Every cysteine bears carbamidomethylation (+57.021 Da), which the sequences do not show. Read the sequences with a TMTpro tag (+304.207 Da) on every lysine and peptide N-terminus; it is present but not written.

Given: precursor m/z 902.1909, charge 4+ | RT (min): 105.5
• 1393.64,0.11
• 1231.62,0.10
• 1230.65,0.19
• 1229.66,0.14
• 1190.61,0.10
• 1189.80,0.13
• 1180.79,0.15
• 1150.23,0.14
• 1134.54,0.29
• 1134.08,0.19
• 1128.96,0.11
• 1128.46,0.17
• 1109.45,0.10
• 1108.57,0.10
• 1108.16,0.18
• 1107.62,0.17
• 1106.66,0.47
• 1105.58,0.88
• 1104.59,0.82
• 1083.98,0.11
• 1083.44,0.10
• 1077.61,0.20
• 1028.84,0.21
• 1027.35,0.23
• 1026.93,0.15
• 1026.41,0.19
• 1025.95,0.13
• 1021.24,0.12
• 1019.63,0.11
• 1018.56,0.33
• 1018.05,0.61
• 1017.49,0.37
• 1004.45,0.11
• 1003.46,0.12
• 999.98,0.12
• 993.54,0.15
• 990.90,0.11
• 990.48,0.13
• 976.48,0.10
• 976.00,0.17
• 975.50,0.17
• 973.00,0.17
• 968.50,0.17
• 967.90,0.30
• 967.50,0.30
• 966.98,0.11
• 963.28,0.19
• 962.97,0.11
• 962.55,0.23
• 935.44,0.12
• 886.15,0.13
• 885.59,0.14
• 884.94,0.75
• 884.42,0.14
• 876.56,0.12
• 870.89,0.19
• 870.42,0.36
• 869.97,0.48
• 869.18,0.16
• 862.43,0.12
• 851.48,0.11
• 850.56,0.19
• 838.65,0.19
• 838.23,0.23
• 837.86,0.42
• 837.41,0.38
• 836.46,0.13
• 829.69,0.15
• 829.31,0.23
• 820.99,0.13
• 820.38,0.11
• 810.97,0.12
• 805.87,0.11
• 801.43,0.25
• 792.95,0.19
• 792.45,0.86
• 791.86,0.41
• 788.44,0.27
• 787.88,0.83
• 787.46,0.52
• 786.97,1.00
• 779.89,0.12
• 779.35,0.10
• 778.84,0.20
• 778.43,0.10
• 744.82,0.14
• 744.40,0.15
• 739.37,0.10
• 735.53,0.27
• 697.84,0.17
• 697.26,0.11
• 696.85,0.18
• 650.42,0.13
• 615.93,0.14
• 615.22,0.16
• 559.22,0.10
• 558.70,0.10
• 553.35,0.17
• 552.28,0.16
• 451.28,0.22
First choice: DWSFYLLYYTEFTPTEKDEYACR (confidence 90%)
Modifications: only the fixed ones
Calculated monoisotopic mass: 3604.7358 Da
Mass error: -0.4 ppm
Intensity explained: 11%
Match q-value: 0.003
Protein: Beta-2-microglobulin (B2M, P61769)
Residues whose order the peaks leave open: D1-Y5, T10-F12, P14-R23
Peaks accounted for: 786.97: y_10(2+); 837.86: y_11(2+); 1017.49: b_13(2+); 975.50: y_13(2+) or a_5; 1229.66: b_7; 1025.95: y_14(2+); 1003.46: b_5

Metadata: Species of origin: Homo sapiens. Experimental condition: material: cultured cells; mixed conditions: mesothelioma patient-derived cell lines 7T, 8T, 13T and healthy primary control cells. Digestion was done with trypsin. The fragmentation method was CID, and the measurements were made on Orbitrap Fusion Lumos. Fragment masses are of low resolution, good to about 0.5 m/z.